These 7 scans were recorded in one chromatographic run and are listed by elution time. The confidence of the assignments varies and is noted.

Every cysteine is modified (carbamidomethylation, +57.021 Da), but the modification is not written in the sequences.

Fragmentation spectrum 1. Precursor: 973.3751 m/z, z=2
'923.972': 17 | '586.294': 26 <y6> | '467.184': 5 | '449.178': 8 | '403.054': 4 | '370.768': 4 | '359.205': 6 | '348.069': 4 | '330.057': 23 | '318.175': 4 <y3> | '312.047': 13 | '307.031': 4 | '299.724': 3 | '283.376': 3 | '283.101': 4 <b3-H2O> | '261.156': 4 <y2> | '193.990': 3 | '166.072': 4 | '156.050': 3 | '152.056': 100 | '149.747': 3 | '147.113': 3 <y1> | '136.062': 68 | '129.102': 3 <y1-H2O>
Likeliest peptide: EGNTTEDDFPSS[Phospho]PGNGNK [45%]; alternatively EGNTTEDDFPS[Phospho]SPGNGNK [10%]; alternatively anything else [45%]

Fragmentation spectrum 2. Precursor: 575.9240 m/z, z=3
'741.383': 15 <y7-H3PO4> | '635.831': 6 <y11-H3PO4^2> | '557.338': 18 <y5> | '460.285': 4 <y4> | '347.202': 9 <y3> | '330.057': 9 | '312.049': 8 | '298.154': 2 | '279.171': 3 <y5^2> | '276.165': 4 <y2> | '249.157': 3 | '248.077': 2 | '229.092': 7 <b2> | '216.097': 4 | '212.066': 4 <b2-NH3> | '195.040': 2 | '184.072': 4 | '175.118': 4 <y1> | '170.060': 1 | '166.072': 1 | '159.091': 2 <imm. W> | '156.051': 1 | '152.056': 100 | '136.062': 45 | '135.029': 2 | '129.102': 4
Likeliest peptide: NNESQWKDS[Phospho]PLATR [98%]

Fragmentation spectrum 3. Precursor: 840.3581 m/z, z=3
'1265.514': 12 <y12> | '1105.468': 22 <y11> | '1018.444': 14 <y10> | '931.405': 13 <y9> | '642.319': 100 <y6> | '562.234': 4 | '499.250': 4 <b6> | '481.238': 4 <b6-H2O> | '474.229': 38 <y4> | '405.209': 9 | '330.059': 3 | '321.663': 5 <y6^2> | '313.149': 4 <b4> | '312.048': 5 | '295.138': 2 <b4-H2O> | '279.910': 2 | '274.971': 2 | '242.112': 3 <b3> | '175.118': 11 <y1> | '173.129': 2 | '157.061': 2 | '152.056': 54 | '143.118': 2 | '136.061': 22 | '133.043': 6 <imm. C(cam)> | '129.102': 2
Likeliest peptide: SPGASVSSS[Phospho]LTSLCSSSSDPAPSDR [20%]; alternatively SPGASVSS[Phospho]SLTSLCSSSSDPAPSDR [20%]; alternatively SPGASVS[Phospho]SSLTSLCSSSSDPAPSDR [15%]; alternatively SPGASVSSSLT[Phospho]SLCSSSSDPAPSDR [15%]; alternatively anything else [30%]

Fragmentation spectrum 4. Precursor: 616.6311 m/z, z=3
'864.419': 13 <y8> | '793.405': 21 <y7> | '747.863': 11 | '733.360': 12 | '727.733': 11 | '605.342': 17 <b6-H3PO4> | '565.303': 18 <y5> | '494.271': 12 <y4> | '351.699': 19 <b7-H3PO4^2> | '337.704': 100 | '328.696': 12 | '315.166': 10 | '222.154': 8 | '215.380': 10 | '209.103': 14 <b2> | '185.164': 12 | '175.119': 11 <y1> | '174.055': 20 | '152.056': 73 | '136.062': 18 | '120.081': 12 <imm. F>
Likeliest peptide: AHTLLS[Phospho]PPSANNATFAR [90%]; alternatively AHT[Phospho]LLSPPSANNATFAR [10%]

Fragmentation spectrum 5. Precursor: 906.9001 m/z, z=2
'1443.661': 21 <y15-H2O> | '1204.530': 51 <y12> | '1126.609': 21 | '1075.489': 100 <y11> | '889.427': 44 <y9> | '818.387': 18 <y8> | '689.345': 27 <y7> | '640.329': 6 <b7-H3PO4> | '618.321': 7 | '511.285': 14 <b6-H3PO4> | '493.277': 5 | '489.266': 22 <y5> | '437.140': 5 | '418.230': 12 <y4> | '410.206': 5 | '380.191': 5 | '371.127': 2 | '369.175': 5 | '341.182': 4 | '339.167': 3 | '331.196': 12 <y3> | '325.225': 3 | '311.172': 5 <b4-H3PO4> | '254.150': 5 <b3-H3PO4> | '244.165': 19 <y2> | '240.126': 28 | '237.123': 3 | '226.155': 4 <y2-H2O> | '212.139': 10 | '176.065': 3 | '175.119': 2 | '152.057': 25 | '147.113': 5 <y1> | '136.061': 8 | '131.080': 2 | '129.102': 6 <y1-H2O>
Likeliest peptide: AS[Phospho]LGSLEGEAEAEASSPK [55%]; alternatively ASLGS[Phospho]LEGEAEAEASSPK [40%]

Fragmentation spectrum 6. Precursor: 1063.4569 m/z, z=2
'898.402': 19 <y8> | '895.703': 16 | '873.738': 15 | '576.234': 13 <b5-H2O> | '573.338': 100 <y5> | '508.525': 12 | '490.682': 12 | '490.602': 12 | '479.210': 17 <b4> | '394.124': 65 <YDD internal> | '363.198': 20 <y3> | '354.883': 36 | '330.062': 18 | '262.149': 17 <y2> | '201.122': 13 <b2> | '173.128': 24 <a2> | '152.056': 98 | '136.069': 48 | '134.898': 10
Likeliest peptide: SIYDDISS[Phospho]PGLGST[Phospho]PLTSR [45%]; alternatively SIYDDIS[Phospho]SPGLGST[Phospho]PLTSR [20%]; alternatively SIYDDISS[Phospho]PGLGS[Phospho]TPLTSR [10%]; alternatively SIYDDIS[Phospho]SPGLGS[Phospho]TPLTSR [5%]

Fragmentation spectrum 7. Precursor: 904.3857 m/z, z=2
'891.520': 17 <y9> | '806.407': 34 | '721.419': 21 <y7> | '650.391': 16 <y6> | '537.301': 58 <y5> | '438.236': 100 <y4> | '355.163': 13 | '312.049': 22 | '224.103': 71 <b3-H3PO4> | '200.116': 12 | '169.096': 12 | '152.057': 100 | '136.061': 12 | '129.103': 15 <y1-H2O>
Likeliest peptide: S[Phospho]PGGGS[Phospho]EANGLALVSGFK [90%]

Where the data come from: Biological source: Homo sapiens. Protease for the digest: trypsin. The experiment used Q Exactive Plus as its mass spectrometer.